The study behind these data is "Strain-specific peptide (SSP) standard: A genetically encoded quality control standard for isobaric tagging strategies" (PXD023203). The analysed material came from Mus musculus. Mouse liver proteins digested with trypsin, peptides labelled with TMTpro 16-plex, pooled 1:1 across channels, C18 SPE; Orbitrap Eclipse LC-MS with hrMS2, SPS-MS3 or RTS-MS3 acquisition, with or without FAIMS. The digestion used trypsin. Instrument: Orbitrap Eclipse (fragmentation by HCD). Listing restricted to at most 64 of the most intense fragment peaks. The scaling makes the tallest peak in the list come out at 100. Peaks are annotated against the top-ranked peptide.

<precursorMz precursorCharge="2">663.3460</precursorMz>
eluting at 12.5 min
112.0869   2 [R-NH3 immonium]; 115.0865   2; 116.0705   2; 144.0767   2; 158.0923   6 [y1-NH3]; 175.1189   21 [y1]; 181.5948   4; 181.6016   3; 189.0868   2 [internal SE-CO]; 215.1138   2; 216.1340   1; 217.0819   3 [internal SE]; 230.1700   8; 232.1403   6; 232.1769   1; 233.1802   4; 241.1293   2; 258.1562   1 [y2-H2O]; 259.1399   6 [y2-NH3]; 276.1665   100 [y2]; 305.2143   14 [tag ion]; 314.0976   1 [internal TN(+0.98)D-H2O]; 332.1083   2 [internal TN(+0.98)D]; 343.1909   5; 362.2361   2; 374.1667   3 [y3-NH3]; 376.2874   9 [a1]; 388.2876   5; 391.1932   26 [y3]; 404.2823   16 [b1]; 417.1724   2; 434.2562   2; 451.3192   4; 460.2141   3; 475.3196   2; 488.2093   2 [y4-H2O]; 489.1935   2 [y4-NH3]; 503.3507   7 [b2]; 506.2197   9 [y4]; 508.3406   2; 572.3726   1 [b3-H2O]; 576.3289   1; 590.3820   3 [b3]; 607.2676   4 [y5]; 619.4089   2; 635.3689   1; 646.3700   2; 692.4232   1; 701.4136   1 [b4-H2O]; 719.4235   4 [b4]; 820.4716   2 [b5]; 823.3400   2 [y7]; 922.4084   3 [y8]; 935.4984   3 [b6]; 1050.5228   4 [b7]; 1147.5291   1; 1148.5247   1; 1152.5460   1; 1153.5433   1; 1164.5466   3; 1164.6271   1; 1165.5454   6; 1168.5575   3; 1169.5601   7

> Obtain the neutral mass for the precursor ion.
Take the m/z, subtract 1.00728, multiply what remains by 2, and you get 1324.677 Da.

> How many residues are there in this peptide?
The peptide is 9 residues long.

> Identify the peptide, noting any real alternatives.
(+304.21)-VVSETN(+0.98)DTR (confident, 99%)

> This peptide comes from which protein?
Keratin, type I cytoskeletal 18 (Krt18, P05784), residues 411 to 419.

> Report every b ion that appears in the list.
b1, b2, b3, b4, b5, b6 and b7.